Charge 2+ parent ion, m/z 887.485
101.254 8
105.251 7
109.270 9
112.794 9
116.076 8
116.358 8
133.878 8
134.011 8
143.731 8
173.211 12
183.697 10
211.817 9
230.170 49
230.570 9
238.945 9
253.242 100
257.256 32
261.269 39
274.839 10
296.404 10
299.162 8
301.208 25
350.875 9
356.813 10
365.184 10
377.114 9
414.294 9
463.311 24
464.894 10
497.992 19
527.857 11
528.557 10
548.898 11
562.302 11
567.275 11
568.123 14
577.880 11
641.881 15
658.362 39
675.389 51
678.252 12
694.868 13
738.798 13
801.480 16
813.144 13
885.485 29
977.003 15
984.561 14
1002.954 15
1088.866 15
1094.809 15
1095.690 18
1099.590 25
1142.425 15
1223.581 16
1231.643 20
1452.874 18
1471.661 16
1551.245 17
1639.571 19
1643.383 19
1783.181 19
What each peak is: 463.311: y2, 675.389: y4, 1231.643: y9, 301.208: b1, 414.294: b2, 658.362: b4, 885.485: b6, 984.561: b7, 1099.590: b8, 230.170: whole tag
Sequences that fit:
#1 [TMT6plex]-AIEDLNVDPDSK[TMT6plex] 99%
Modifications: a TMT 6/10/11-plex tag on the N-terminus and a TMT 6/10/11-plex tag on K12; Monoisotopic mass: 1772.9562 Da; Matched intensity: 27%; Backbone bonds with an ion: 8 of 11; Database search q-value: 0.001; Organism: Mytilus galloprovincialis

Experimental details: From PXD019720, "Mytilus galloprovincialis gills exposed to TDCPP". The sample was obtained from Mytilus galloprovincialis. Proteins were proteolysed with trypsin. Acquisition instrument: LTQ Orbitrap Elite.